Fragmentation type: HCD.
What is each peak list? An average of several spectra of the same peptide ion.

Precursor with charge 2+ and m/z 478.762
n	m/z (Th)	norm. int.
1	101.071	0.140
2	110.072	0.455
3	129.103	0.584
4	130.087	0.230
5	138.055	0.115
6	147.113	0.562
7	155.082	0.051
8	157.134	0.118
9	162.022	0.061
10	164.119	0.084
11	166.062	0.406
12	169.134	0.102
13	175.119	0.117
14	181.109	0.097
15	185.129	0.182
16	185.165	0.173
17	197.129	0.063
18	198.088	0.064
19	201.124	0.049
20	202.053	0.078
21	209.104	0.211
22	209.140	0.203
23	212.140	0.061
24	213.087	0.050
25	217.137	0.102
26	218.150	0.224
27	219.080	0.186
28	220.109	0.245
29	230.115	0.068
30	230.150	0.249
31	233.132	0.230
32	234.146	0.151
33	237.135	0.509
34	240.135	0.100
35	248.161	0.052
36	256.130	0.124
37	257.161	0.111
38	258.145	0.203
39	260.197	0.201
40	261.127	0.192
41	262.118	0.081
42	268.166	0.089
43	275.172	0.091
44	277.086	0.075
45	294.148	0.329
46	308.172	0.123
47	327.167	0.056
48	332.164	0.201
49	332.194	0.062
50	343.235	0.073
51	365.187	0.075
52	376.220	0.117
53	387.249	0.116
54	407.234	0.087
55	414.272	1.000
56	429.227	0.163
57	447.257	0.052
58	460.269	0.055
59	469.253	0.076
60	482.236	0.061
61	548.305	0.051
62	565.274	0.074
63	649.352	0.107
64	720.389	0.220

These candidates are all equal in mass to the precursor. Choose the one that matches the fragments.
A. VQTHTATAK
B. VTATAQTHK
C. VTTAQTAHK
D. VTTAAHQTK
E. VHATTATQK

Which one? E, VHATTATQK.

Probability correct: 99%
Assignments: 147.11 is y(1)+, 275.17 is y(2)+, 376.22 is y(3)+, 447.26 is y(4)+, 548.31 is y(5)+, 649.35 is y(6)+, 720.39 is y(7)+, 429.23 is y(8)++, 237.14 is b(2)+, 308.17 is b(3)+, 129.10 is y(1)-H2O+, 130.09 is y(1)-NH3+, 257.16 is y(2)-H2O+, 258.15 is y(2)-NH3+, 209.14 is a(2)+, 101.07 is imm. Q, 110.07 is imm. H